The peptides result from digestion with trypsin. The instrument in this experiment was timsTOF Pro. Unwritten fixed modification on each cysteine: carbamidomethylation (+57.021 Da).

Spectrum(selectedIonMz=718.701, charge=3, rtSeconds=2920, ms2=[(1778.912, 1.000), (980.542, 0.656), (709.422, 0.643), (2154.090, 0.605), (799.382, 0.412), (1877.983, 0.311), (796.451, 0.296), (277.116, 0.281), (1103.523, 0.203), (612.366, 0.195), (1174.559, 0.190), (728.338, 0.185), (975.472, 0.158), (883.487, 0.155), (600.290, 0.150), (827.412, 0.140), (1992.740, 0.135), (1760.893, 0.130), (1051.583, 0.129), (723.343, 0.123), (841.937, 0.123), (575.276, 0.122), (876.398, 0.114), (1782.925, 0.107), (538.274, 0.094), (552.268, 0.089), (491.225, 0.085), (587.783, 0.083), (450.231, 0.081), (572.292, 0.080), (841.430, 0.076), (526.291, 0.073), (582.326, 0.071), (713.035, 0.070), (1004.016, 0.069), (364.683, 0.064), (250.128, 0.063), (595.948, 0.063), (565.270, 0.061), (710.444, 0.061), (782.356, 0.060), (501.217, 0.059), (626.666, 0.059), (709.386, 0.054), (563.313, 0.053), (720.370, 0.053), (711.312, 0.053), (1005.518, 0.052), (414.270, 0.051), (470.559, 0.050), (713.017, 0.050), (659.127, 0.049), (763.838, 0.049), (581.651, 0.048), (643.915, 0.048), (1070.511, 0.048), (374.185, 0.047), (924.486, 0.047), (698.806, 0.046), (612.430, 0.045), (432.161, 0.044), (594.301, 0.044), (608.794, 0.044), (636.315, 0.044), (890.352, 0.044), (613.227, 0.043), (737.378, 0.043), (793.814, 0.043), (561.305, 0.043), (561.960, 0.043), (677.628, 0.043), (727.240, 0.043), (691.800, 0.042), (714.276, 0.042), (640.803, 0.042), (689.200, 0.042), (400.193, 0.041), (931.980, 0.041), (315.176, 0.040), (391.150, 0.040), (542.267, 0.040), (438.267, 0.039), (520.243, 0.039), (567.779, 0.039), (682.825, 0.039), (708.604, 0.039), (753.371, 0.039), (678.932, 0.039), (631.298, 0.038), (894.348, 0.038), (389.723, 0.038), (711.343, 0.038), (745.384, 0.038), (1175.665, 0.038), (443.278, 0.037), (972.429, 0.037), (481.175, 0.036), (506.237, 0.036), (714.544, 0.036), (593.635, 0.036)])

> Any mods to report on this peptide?
No modifications to list.

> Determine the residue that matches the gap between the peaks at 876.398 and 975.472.
The gap comes to 99.074. The residue that fits is valine (V), residue mass 99.068.

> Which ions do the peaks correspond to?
{"414.270": "y4", "612.366": "y6", "709.422": "y7", "796.451": "y8", "883.487": "y9", "980.542": "y10", "1051.583": "y11", "526.291": "y11^2", "841.430": "y16^2", "1778.912": "y17", "1877.983": "y18", "626.666": "y18^3", "1004.016": "y19^2", "277.116": "b2", "876.398": "b7", "975.472": "b8", "1103.523": "b9", "552.268": "b9^2", "1174.559": "b10", "587.783": "b10^2", "636.315": "b11^2", "723.343": "b13^2", "389.723": "y8-H2O^2", "1760.893": "y17-H2O", "2154.090": "precursor", "450.231": "internal PPTGP", "501.217": "internal PHEH", "563.313": "internal PPTGPL", "600.290": "internal PHEHV", "841.937": "y16^2 M+1"}

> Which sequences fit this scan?
FEVPHEHVQAPSSPPTGPLK
Match confidence: confident